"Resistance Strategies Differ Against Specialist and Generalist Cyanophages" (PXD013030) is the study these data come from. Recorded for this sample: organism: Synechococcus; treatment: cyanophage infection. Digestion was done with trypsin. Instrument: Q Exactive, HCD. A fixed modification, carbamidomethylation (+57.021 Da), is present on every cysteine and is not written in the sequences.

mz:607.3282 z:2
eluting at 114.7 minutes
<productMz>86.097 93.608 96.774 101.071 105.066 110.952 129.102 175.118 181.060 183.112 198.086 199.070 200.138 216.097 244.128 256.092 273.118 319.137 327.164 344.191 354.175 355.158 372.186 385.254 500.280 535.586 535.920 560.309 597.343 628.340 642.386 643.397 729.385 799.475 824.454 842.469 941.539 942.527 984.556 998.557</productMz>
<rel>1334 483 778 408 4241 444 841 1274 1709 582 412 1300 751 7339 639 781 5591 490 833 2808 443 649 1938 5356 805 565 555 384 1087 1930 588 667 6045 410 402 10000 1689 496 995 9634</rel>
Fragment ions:
  842.469 y7+
  998.557 y9+
  216.097 b2+
  729.385 y6+
  273.118 b3+
  385.254 y3+
  344.191 a4+
  372.186 b4+
  628.340 y5+
  941.539 y8+
  86.097 immonium L/I
  199.070 b2-NH3+
  175.118 y1+
  500.280 y4+
  256.092 b3-NH3+
  355.158 b4-NH3+
  354.175 b4-H2O+
  198.086 b2-H2O+
  101.071 immonium Q
  824.454 y7-H2O+
Call: SQGVLTQDPIR [0.99]
Modified residues: none | Formula: C51H88N16O18 | Monoisotopic mass: 1212.6463 Da | Mass error: -3.6 ppm | Cleavages seen: 8 of 10 | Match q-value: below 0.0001 | Observed mass: 1212.642 Da | Order not shown by the fragments: S1-Q2, P9-I10